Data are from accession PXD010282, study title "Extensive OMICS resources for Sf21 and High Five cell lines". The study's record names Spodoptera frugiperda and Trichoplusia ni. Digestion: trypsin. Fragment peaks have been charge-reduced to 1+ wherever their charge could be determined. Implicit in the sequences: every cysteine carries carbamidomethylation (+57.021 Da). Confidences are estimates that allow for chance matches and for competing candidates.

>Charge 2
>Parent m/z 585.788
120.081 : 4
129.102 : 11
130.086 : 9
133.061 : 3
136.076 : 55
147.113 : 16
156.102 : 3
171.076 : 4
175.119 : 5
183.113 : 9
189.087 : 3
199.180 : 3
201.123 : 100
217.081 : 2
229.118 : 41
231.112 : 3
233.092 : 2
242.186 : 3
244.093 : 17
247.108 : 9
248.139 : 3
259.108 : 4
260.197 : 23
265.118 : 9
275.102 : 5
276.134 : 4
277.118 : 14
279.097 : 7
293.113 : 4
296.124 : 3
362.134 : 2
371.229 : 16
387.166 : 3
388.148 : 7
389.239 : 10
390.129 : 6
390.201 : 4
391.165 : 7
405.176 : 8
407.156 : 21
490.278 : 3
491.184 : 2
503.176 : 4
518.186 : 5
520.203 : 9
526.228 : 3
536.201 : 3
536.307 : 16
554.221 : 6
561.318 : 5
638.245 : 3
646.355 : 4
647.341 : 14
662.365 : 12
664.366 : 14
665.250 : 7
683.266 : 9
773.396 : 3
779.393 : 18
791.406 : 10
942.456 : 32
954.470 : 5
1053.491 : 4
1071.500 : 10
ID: VEYDQFELK
Conf.: 99%
PTMs: none
Theoretical neutral mass: 1169.5605 Da
Matched intensity: 79%
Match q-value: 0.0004
Neutral mass: 1169.561 Da
Residues the ladder does not order: none
Annotated peaks:
120.08 Imm-F
129.10 y1-18
130.09 y1-17
136.08 Imm-Y
147.11 y1
201.12 a2
229.12 b2
242.19 y2-18
244.09 int(DQ)
248.14 int(QF-28)
259.11 int(FE-18)
260.20 y2
265.12 int(EY-28)
275.10 int(EY-18)
276.13 int(QF)
277.12 int(FE)
279.10 int(YD)
293.11 int(EY)
371.23 y3-18
387.17 int(QFE-18)
389.24 y3
390.20 y6^2+
405.18 int(QFE)
407.16 int(YDQ)
520.20 int(DQFE)
536.20 int(EYDQ)
536.31 y4
554.22 int(YDQF)
646.36 y5-18
647.34 y5-17
664.37 y5
779.39 y6
942.46 y7
1053.49 y8-18
1071.50 y8